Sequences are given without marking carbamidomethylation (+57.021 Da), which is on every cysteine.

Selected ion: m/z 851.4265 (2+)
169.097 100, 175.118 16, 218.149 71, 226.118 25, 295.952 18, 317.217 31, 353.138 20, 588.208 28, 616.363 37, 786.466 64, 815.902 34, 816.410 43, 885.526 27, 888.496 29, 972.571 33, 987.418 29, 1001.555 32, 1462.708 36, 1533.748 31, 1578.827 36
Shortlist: {"APAGSCDASVAVGELVAK": "secure, 99%"}
Elemental formula: C71H120N20O26S
Mass error: -1.1 ppm
Explained intensity: 80%
Precursor neutral mass: 1700.838 Da
Peak assignments:
169.097  b2
218.149  y2
226.118  internal PAG
317.217  y3
588.208  internal PAGSCD
616.363  y6
786.466  y8
815.902  y17^2
816.410  y17^2 isotope
885.526  y9
972.571  y10
987.418  b11
1462.708  y15
1533.748  y16

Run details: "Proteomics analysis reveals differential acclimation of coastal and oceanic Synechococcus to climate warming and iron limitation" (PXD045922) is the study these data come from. Sample conditions: organism: Synechococcus sp; material: cells; medium: Aquil synthetic seawater. Proteins were subjected to digestion with trypsin. Recorded on Q Exactive.